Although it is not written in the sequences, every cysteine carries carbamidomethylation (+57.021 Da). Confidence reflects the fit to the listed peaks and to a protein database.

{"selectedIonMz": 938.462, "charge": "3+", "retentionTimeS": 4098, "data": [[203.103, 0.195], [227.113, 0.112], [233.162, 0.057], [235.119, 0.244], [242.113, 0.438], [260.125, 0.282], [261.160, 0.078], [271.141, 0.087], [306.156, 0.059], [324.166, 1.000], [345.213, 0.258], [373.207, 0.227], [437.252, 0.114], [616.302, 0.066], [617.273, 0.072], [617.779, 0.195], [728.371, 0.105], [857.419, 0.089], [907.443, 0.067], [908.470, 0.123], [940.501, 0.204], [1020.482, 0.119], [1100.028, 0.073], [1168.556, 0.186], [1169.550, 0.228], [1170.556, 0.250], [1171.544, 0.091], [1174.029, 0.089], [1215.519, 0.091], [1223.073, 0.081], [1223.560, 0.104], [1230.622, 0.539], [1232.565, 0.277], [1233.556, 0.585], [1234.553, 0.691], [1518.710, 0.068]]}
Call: TTGIVMDSGDGVTHIVPIYEGYALPHA, strong
Molecular formula: C126H193N31O40S
Theoretical neutral mass: 2812.3742 Da
Protein match: Beta-actin-like protein 2 (ACTBL2, Q562R1)
Protein positions: 149-175
Protein's organism: Homo sapiens
Precursor neutral mass: 2812.364 Da
Cleavage: one end was not made by the enzyme
Assignments:
y2: 227.113
y3: 324.166
y4: 437.252
y7: 728.371
y8: 857.419
y9: 1020.482
y11: 1230.622
y22++: 1171.544
b2: 203.103
b3: 260.125
b4: 373.207
b13: 1234.553
y3-H2O: 306.156
b3-H2O: 242.113
a4: 345.213
PH internal: 235.119

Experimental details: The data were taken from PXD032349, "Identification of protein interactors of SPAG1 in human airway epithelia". Species sampled: Homo sapiens. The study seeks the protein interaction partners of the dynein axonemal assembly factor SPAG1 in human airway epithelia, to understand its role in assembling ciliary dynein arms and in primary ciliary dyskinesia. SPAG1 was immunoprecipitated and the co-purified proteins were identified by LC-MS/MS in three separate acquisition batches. The peptides come from proteins digested with trypsin. The spectra come from Q Exactive HF, and fragmentation was by HCD.